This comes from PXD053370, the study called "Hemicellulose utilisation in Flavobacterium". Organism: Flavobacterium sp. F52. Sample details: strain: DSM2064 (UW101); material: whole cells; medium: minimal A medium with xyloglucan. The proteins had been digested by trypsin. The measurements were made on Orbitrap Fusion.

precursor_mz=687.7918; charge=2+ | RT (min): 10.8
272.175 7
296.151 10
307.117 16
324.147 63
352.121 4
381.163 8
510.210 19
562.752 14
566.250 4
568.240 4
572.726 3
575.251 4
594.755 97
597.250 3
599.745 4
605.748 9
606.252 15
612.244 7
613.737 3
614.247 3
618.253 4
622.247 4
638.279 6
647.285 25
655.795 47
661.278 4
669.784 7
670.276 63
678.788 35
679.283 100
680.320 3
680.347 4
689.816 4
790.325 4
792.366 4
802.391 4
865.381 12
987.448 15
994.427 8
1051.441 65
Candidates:
1. WHGEGSSNTM[Oxidation]PR, 90%
Mods: oxidation on M10; Molecular formula: C56H83N19O20S; Precursor error: -6.7 ppm; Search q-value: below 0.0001; Precursor neutral mass: 1373.569 Da; Order not fixed by the main ion series: G5-M10, P11-R12
Marked peaks: 679.283 = precursor-NH3(2+) | 594.755 = y11(2+) | 1051.441 = y10 | 324.147 = b2 | 655.795 = precursor-CH4SO(2+) | 678.788 = precursor-H2O(2+) | 510.210 = b4 | 987.448 = y10-CH4SO | 865.381 = y8 | 296.151 = a2 | 994.427 = y9 | 381.163 = b3 | 272.175 = y2